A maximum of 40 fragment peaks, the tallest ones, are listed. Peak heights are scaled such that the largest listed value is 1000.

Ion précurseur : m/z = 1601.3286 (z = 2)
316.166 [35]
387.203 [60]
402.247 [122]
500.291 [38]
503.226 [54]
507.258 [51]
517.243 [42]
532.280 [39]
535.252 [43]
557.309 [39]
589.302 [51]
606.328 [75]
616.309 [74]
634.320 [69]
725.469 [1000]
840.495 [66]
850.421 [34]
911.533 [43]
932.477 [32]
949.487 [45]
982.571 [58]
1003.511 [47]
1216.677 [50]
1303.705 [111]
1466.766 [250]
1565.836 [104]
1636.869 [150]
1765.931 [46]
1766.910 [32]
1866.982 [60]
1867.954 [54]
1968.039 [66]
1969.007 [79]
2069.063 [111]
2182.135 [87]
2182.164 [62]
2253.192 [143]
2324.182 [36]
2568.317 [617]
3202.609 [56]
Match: GLSGGYVPFAALTTTEAVYSSFAADPLIGGLR (99%)
Precursor mass error: +1.0 ppm
Intensity explained: 68%
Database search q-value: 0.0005
Source protein: L-Lysine-8-amino-7-oxononanoate aminotransferase (bioK, A0ABY3ZE00)
Residues: 294-325
Neutral mass: 3200.643 Da
Marked peaks:
mz,ion
316.166,internal-PFA
387.203,internal-PFAA
402.247,y4
500.291,internal-PFAAL
507.258,a6
517.243,b6-H2O
535.252,b6
606.328,a7
616.309,b7-H2O
634.320,b7
725.469,y7
840.495,y8
911.533,y9
949.487,b10
982.571,y10
1216.677,y12
1303.705,y13
1466.766,y14
1565.836,y15
1636.869,y16
1765.931,y17
2069.063,y20
2182.135,y21
2253.192,y22

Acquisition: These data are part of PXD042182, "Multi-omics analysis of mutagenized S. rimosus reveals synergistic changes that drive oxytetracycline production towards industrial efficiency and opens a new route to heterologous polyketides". The sample was prepared from Streptomyces rimosus subsp. rimosus. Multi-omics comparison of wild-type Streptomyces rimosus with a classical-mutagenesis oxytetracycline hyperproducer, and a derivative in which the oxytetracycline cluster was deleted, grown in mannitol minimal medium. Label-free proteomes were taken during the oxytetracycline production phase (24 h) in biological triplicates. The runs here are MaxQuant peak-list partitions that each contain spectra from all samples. The sample: material: cells. Digested with trypsin. The mass spectrometer used for acquisition was Q Exactive HF. Charge deconvolution was applied to those fragments whose charge was readable.